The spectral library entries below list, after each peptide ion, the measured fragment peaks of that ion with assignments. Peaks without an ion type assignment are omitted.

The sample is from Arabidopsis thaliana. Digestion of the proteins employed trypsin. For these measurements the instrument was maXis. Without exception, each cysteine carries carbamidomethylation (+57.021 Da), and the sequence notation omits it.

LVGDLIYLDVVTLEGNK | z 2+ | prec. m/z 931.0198
(318.179, 0.111) y3|(357.212, 0.059) a4|(385.202, 0.157) b4|
(447.218, 0.102) y4|(470.301, 0.038) a5|(480.275, 0.039) b5-H2O|
(498.293, 0.211) b5|(560.309, 0.067) y5|(583.384, 0.117) a6|
(593.363, 0.065) b6-H2O|(611.378, 0.461) b6|(661.352, 0.315) y6|
(760.421, 0.117) y7|(774.443, 0.256) b7|(859.494, 0.087) y8|
(887.521, 0.080) b8|(974.520, 0.501) y9|(1087.599, 0.303) y10|
(1250.665, 1.000) y11|(1363.745, 0.269) y12
ID confidence: confident